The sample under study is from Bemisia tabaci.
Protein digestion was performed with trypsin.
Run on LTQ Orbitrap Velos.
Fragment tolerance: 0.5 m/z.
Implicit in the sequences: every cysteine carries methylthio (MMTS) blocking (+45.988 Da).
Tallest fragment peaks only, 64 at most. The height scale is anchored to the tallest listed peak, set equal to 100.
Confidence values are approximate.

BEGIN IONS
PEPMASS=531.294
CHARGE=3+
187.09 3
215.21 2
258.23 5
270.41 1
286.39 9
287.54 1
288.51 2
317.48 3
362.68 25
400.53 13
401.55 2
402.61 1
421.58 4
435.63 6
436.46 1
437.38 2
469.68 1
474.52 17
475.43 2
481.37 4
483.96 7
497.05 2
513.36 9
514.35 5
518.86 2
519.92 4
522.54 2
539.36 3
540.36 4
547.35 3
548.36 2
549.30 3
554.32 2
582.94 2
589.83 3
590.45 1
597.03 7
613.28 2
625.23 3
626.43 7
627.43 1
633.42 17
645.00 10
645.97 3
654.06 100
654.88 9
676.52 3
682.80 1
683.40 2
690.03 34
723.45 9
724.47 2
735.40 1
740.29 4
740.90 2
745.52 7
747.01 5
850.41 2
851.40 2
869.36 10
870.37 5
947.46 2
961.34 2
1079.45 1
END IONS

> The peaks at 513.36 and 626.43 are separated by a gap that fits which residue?
Gap: 113.07 | Match: leucine or isoleucine (L/I) | Residue mass: 113.08

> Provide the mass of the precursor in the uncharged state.
A neutral mass of 1590.860 Da follows from (m/z − 1.00728) × 3.

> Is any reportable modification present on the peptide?
No, nothing to report.

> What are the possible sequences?
VWPHSDFPLIPVGK (0.99)

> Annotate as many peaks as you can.
y2-NH3 = 187.09, a2 = 258.23, y7 2+ = 362.68, y4 = 400.53, y4 isotope = 401.55, b8-H2O 2+ = 474.52, b8 2+ = 483.96, y5 = 513.36, b9 2+ = 540.36, y6 = 626.43, y6 isotope = 627.43, y12-H2O 2+ or b11 2+ = 645.00, y12 2+ = 654.06, y7 or b13 2+ = 723.45, y13 2+ = 747.01, b7 = 869.36, b7 isotope = 870.37

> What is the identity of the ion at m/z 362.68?
mz=362.68; ion=y7 2+; description=the last 7 residues (PLIPVGK), charge 2+

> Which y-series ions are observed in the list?
y4, y5, y6, y7, y12 and y13.

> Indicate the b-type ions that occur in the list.
b7, b8 and b9.